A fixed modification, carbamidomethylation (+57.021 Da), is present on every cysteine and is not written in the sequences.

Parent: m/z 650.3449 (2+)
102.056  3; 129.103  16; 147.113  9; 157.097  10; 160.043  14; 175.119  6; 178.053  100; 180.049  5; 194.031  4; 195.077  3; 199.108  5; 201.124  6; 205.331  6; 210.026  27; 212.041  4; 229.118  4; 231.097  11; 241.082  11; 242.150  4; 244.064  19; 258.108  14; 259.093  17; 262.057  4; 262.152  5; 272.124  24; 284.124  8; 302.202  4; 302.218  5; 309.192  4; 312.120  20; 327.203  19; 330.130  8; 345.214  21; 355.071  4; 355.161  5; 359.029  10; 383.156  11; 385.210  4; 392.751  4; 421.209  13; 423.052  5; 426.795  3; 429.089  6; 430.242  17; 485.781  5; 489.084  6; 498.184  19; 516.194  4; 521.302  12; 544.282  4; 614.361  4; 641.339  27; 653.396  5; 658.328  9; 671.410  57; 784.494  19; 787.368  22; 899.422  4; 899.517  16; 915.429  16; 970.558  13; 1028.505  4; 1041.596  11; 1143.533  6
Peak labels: a1 (102.056) | y1-H2O (129.103) | y1 (147.113) | internal PT (199.108) | internal DL-CO (201.124) | internal DL (229.118) | a2 (231.097) | b2-H2O (241.082) | internal AAD (258.108) | b2 (259.093) | internal EAA (272.124) | b3-H2O (312.120) | y3-H2O (327.203) | b3 (330.130) | y3 (345.214) | b4-H2O (383.156) | y7++ (392.751) | y9++ (485.781) | b5-H2O (498.184) | b5 (516.194) | y10++ (521.302) | parent-H2O++ (641.339) | y6-H2O (653.396) | y6 (671.410) | y7 (784.494) | y8 (899.517) | y9 (970.558) | y10 (1041.596)
Peptide matches: {"EEAADLPTKPTK": "very strong"}
PTMs: none
Elemental formula: C56H94N14O21
Calculated mass: 1298.6718 Da
Precursor mass error: +2.7 ppm
Backbone bonds with an ion: 7 of 11
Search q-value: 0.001
Protein match: PEST proteolytic signal-containing nuclear protein (PCNP, Q8WW12)
Protein positions: 56-67
Protein's organism: Homo sapiens
Measured neutral mass: 1298.675 Da
Order not shown by the fragments: P7-K9, P10-T11

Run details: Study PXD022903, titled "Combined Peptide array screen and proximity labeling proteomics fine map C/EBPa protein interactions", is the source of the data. Organism(s): Homo sapiens. Proteins were proteolysed with trypsin. Ion dissociation was performed by HCD.